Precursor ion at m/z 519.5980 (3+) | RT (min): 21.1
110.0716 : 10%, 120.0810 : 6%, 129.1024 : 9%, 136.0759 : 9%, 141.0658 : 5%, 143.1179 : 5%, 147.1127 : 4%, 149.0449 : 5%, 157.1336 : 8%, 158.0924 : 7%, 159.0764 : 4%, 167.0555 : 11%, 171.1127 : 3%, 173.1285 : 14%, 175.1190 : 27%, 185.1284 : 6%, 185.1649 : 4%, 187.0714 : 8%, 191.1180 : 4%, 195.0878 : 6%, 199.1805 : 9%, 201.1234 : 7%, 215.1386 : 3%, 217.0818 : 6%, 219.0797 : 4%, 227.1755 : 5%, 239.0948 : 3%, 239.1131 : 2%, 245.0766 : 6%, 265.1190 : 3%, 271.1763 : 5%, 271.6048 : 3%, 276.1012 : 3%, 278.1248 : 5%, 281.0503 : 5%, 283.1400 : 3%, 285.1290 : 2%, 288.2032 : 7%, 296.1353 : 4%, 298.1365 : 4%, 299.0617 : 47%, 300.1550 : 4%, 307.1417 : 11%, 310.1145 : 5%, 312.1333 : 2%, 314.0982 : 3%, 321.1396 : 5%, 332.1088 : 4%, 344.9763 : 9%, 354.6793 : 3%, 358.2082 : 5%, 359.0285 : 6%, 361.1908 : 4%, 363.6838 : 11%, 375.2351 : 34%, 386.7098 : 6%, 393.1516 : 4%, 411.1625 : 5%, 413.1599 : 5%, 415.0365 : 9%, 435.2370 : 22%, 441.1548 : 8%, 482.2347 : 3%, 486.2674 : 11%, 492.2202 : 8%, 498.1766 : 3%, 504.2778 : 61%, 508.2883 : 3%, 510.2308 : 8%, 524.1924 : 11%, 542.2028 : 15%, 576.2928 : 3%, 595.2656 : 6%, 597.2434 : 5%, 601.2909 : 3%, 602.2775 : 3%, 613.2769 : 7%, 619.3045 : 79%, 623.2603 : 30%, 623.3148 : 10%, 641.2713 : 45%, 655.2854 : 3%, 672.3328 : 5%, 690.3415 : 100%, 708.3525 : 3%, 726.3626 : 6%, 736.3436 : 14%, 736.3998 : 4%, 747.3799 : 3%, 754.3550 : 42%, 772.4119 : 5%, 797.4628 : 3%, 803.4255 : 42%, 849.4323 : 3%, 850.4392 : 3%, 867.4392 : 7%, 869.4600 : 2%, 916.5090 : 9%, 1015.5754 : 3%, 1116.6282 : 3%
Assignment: MN(+0.98)GHTVILADESLR (confidence 95%)
PTMs: deamidation on N2; Molecular formula: C65H109N19O23S; Calculated monoisotopic mass: 1555.7664 Da; Precursor mass error: +3.7 ppm; Intensity explained: 72%; Bond coverage: 10 of 13; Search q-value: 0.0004; From protein: Pyruvate:ferredoxin oxidoreductase and related 2-oxoacid:ferredoxin oxidoreductases, gamma subunit (porG, B5Y9E1); Location: 85-98; Taxon: Coprothermobacter proteolyticus; Precursor neutral mass: 1555.772 Da; Residues whose order the peaks leave open: M1-H4
Peak assignments: 690.3415: y6, 619.3045: y5, 504.2778: y4, 641.2713: b6, 803.4255: y7, 754.3550: b7, 375.2351: y3, 623.2603: b6-18, 175.1190: y1, 542.2028: b5, 736.3436: b7-18, 173.1285: int(TV-28), 524.1924: b5-18, 486.2674: y4-18, 110.0716: H immonium, 916.5090: y8, 199.1805: int(IL-28), 441.1548: b4, 187.0714: int(AD), 157.1336: int(LA-28), 288.2032: y2, 158.0924: y1-17, 201.1234: int(TV), 613.2769: a6, 867.4392: b8, 245.0766: int(DE), 217.0818: int(ES), 185.1284: int(LA), 726.3626: a7, 195.0878: int(GH), 271.1763: y2-17, 227.1755: int(IL), 413.1599: a4, 672.3328: y6-18, 411.1625: int(N(+0.98)GHT), 321.1396: b6^2, 278.1248: int(GHT-18), 358.2082: y3-17, 310.1145: int(N(+0.98)GH), 296.1353: int(GHT), 219.0797: a2, 159.0764: int(AD-28), 300.1550: int(LAD), 332.1088: int(DES), 601.2909: y5-18, 602.2775: y5-17, 1116.6282: y10, 314.0982: int(DES-18), 508.2883: y9^2, 850.4392: b8-18 13C, 849.4323: b8-18, 1015.5754: y9, 276.1012: a3, 271.6048: b5^2, 239.1131: int(HT), 312.1333: b6-18^2

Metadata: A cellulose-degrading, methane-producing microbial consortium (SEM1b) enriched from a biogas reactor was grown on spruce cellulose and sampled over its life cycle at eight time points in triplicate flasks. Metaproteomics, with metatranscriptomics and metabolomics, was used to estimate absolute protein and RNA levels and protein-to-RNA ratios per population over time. The sample: organism: SEM1b microbial consortium (Ruminiclostridium thermocellum, Coprothermobacter proteolyticus, Methanothermobacter thermautotrophicus and others); material: cells from culture; medium: spruce cellulose medium; time: 13 h. The protease here was trypsin. Instrument: Q Exactive (fragmentation by HCD).